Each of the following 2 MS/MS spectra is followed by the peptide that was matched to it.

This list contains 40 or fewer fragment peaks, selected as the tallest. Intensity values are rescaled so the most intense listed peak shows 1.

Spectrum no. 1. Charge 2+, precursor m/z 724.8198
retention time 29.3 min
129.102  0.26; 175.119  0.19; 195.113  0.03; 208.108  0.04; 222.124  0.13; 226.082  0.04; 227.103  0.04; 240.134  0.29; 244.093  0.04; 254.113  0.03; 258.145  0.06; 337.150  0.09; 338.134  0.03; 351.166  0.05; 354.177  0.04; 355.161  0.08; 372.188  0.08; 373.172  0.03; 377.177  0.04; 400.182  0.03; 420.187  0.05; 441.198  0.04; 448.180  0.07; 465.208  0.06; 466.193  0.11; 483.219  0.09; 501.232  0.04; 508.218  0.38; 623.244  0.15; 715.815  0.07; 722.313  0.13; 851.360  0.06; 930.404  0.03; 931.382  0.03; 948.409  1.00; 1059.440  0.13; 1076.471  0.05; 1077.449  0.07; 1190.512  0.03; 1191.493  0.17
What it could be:
- EKNQ[Deamidated]PEVDMSDR | 90%
- EKN[Deamidated]QPEVDMSDR | 5%
The site of the modification is ambiguous.
Calculated mass: 1447.6249 Da | Bonds covered: 9 of 11 | Species: Homo sapiens | Measured neutral mass: 1447.625 Da
Explained peaks (top candidate):
129.102  0.26 ?; 175.119  0.19 y_1+; 195.113  0.03 ?; 208.108  0.04 ?; 222.124  0.13 ?; 226.082  0.04 ?; 227.103  0.04 int. Q[Deamidated]P; 240.134  0.29 b_2-H2O+; 244.093  0.04 int. NQ[Deamidated]; 254.113  0.03 ?; 258.145  0.06 b_2+; 337.150  0.09 ?; 338.134  0.03 ?; 351.166  0.05 ?; 354.177  0.04 b_3-H2O+; 355.161  0.08 b_3-NH3+; 372.188  0.08 b_3+; 373.172  0.03 ?; 377.177  0.04 y_3+; 400.182  0.03 ?; 420.187  0.05 ?; 441.198  0.04 int. PEVD; 448.180  0.07 ?; 465.208  0.06 ?; 466.193  0.11 y_8-NH3++; 483.219  0.09 b_4-H2O+; 501.232  0.04 b_4+; 508.218  0.38 y_4+; 623.244  0.15 y_5+; 715.815  0.07 precursor-H2O++; 722.313  0.13 y_6+; 851.360  0.06 y_7+; 930.404  0.03 y_8-H2O+; 931.382  0.03 y_8-NH3+; 948.409  1.00 y_8+; 1059.440  0.13 y_9-H2O+; 1076.471  0.05 ?; 1077.449  0.07 y_9+; 1190.512  0.03 ?; 1191.493  0.17 y_10+

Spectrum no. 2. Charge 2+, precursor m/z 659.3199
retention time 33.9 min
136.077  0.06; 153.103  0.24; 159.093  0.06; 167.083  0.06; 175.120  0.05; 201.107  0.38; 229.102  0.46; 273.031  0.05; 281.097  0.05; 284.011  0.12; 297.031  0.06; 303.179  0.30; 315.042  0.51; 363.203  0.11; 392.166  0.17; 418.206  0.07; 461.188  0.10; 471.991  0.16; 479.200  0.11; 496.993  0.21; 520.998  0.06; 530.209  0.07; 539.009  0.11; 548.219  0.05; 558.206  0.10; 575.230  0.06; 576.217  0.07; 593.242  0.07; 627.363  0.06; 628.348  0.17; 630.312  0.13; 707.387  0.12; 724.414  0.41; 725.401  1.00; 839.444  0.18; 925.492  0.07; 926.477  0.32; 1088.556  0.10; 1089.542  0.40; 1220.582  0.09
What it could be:
- PMYSNPPLN[Deamidated]GAR | 99%
Calculated mass: 1316.6183 Da | Bonds covered: 9 of 11 | Species: Homo sapiens | Measured neutral mass: 1316.625 Da
Explained peaks:
136.077  0.06 imm(Y); 153.103  0.24 ?; 159.093  0.06 ?; 167.083  0.06 ?; 175.120  0.05 y_1+; 201.107  0.38 a_2+; 229.102  0.46 b_2+; 273.031  0.05 ?; 281.097  0.05 ?; 284.011  0.12 ?; 297.031  0.06 ?; 303.179  0.30 y_3+; 315.042  0.51 ?; 363.203  0.11 y_7++; 392.166  0.17 b_3+; 418.206  0.07 y_4+; 461.188  0.10 b_4-H2O+; 471.991  0.16 ?; 479.200  0.11 b_4+; 496.993  0.21 ?; 520.998  0.06 ?; 530.209  0.07 ?; 539.009  0.11 ?; 548.219  0.05 ?; 558.206  0.10 ?; 575.230  0.06 b_5-H2O+; 576.217  0.07 b_5-NH3+; 593.242  0.07 b_5+; 627.363  0.06 ?; 628.348  0.17 y_6+; 630.312  0.13 ?; 707.387  0.12 ?; 724.414  0.41 ?; 725.401  1.00 y_7+; 839.444  0.18 y_8+; 925.492  0.07 ?; 926.477  0.32 y_9+; 1088.556  0.10 ?; 1089.542  0.40 y_10+; 1220.582  0.09 y_11+

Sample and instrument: The sample is from Homo sapiens. Proteins were proteolysed with trypsin. Fragmentation was carried out by HCD.